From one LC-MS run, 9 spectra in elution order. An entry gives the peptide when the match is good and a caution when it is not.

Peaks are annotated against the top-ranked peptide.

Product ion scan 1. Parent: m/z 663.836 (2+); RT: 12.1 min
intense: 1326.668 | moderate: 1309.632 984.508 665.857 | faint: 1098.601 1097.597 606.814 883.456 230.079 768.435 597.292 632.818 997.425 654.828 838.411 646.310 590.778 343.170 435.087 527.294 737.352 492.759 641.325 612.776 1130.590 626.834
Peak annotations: 1326.668 = precursor | 984.508 = y8 | 1098.601 = y9 iso1 | 1097.597 = y9 | 606.814 = y10(2+) | 883.456 = y7 | 230.079 = b2 | 768.435 = y6 | 654.828 = precursor-H2O(2+) | 590.778 = b10(2+) | 492.759 = y8(2+)
Match: NN(deam)ITDNKEHLK
Confidence: probable
Modifications: deamidation on N2
Residues the ladder does not order: N6-L10

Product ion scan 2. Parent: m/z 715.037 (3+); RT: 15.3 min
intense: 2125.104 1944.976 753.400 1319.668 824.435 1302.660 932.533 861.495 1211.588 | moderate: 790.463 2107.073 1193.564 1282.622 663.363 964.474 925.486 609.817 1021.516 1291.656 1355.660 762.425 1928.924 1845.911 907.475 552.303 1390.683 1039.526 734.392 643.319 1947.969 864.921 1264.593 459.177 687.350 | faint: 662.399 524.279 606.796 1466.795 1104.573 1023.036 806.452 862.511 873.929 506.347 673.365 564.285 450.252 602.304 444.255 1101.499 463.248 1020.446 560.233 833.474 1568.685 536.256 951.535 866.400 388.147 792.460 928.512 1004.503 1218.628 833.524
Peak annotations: 1944.976 = y19 | 753.400 = y7 | 1319.668 = b13 | 824.435 = y8 | 1302.660 = b13-NH3 | 932.533 = b9 | 861.495 = b8 | 1211.588 = y12 | 790.463 = b7 | 1193.564 = y12-H2O | 1282.622 = y13 | 964.474 = y19-NH3(2+) | 925.486 = y9 | 609.817 = b12(2+) | 1021.516 = y10-H2O | 1845.911 = y18 | 907.475 = y9-H2O | 1390.683 = b14 | 1039.526 = y10 | 864.921 = y17-H2O(2+) | 1264.593 = y13-H2O | 687.350 = b14-NH3(2+) | 662.399 = b6 | 524.279 = b10(2+) | 1104.573 = b11 | 873.929 = y17(2+) | 450.252 = y4 | 463.248 = y9(2+) | 388.147 = internal-N(deam)GNT | 1218.628 = b12
Match: VVVVHQQAAN(deam)GNTATTTTTTK
Confidence: confident
Modifications: deamidation on N10
Residues the ladder does not order: H5-Q6, T18-K21

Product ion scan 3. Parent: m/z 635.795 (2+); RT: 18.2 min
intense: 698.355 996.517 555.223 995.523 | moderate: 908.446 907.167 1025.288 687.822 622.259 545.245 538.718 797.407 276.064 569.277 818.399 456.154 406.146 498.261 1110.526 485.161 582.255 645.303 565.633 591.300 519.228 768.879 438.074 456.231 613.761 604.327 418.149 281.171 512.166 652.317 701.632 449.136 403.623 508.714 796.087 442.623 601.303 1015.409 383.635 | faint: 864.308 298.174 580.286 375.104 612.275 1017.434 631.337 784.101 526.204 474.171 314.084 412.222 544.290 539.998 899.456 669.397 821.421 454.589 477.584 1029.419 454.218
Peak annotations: 698.355 = y7 | 555.223 = b5-H2O | 995.523 = y10 | 276.064 = b2 | 569.277 = y11-H2O(2+) | 456.154 = b4-H2O | 498.261 = y10(2+) | 601.303 = y6 | 298.174 = internal-PTV
Match: DC(cam)PTVPGPASNR
Confidence: probable
Modifications: carbamidomethylation on C2
Residues the ladder does not order: D1-C2, P3-V5, G7-R12

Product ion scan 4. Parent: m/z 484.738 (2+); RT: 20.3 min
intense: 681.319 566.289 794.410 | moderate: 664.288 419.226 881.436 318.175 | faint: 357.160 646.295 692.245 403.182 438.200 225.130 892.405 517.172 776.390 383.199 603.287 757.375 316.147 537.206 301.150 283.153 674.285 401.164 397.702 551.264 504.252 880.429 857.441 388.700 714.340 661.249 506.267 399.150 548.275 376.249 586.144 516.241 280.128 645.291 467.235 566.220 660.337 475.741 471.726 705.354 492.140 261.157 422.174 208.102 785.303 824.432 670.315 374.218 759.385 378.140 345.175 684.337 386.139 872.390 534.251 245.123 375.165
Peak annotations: 681.319 = y6 | 566.289 = y5 | 794.410 = y7 | 664.288 = y6-NH3 | 419.226 = y4 | 881.436 = y8 | 318.175 = y3 | 403.182 = b4 | 776.390 = y7-H2O | 301.150 = y3-NH3 | 397.702 = y7(2+) | 388.700 = y7-H2O(2+) | 548.275 = y5-H2O | 475.741 = precursor-H2O(2+) | 261.157 = y2
Match: SSIDFTGNK
Confidence: confident
Modifications: none
Residues the ladder does not order: N8-K9

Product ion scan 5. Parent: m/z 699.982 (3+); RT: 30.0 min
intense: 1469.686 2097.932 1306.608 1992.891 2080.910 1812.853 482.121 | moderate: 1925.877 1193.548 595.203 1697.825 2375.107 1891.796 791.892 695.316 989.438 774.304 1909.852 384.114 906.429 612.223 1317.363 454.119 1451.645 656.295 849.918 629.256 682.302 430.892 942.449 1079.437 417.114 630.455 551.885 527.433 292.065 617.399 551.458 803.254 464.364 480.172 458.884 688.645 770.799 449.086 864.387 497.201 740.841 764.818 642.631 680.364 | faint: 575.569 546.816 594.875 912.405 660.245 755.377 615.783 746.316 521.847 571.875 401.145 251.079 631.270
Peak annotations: 1469.686 = y11 | 2097.932 = precursor | 1306.608 = y10 | 1925.877 = y15 | 1193.548 = y9 | 1697.825 = y13 | 791.892 = y12(2+) | 774.304 = b7-H2O | 384.114 = b4-NH3 | 906.429 = y14(2+) | 612.223 = b6-NH3 | 1451.645 = y11-H2O | 629.256 = b6 | 942.449 = y7 | 764.818 = b13-NH3(2+) | 401.145 = b4
Match: DGNNN(deam)LYINHQFNYENK
Confidence: likely
Alternatives: DGNN(deam)NLYINHQFNYENK, unlikely
The peaks do not settle the modification site.

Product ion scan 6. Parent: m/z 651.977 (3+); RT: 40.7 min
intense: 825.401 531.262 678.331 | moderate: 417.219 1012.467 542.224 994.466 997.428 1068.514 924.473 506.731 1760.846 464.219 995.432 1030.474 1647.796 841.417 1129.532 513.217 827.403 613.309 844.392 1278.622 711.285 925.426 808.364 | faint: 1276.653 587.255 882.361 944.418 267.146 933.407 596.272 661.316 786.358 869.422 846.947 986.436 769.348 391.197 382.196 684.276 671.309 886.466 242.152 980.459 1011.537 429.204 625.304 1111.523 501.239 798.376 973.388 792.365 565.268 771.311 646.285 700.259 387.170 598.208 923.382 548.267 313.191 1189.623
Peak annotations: 825.401 = y7 | 531.262 = y5 | 678.331 = y6 | 417.219 = y4 | 1012.467 = b10-H2O | 994.466 = y9-NH3 | 1068.514 = y10 | 924.473 = y8 | 1030.474 = b10 | 1129.532 = b11 | 613.309 = b5 | 925.426 = b9-H2O | 808.364 = y7-NH3 | 596.272 = b5-NH3 | 661.316 = y6-NH3 | 391.197 = internal-GSVF | 671.309 = y13(2+) | 242.152 = b2 | 1111.523 = b11-H2O | 313.191 = b3
Match: IQAWNN(deam)GTGSVFFNGANR
Confidence: probable
Modifications: deamidation on N6
Residues the ladder does not order: I1-Q2, W4-N5, N6-T8, G9-S10, G15-R18

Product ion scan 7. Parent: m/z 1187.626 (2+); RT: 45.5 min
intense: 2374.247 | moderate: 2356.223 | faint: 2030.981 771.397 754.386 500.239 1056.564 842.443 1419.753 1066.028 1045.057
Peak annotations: 2374.247 = precursor | 771.397 = b9 | 754.386 = b9-NH3 | 500.239 = b6 | 1056.564 = b12 | 842.443 = b10 | 1419.753 = y13
Match: GGTANVGTIALTSNSNELSEIVVK
Confidence: possible

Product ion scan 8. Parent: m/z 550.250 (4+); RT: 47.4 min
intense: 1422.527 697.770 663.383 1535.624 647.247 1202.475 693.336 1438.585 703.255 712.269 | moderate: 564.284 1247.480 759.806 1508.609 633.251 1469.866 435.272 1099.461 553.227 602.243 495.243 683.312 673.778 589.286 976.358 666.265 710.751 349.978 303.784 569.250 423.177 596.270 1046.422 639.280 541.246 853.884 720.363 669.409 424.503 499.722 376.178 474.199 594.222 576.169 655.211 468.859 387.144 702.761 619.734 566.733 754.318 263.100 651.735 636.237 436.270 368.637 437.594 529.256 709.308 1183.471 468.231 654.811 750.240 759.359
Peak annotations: 1422.527 = b12 | 663.383 = y5 | 1535.624 = b13 | 647.247 = b11(2+) | 693.336 = b6 | 703.255 = b12-NH3(2+) | 564.284 = b5 | 435.272 = y3 | 1046.422 = b9 | 702.761 = b12-H2O(2+)
Match: NIHQAEIDSSC(cam)ELIDFLR plus a calcium ion in place of two protons (+37.947 Da), site not determined
Confidence: possible

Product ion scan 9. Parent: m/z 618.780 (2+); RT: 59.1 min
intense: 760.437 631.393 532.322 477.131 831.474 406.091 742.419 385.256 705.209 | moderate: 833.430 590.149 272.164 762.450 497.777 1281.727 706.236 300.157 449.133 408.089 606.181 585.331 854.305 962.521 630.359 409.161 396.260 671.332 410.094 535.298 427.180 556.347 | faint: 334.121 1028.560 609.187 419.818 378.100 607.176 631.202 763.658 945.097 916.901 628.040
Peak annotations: 760.437 = y6 | 631.393 = y5 | 532.322 = y4 | 477.131 = b4 | 831.474 = y7 | 406.091 = b3 | 742.419 = y6-H2O | 385.256 = y3 | 300.157 = internal-AEV | 449.133 = a4 | 962.521 = y8 | 378.100 = a3
Match: C(pyrocam)MMAEVFLPR
Confidence: likely

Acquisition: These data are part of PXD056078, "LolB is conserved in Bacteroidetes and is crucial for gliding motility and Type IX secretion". Biological source: Flavobacterium johnsoniae. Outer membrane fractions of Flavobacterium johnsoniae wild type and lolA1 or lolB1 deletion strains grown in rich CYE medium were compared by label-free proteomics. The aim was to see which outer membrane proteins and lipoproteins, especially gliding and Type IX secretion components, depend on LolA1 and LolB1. Cleavage enzyme: trypsin. The instrument in this experiment was timsTOF Pro.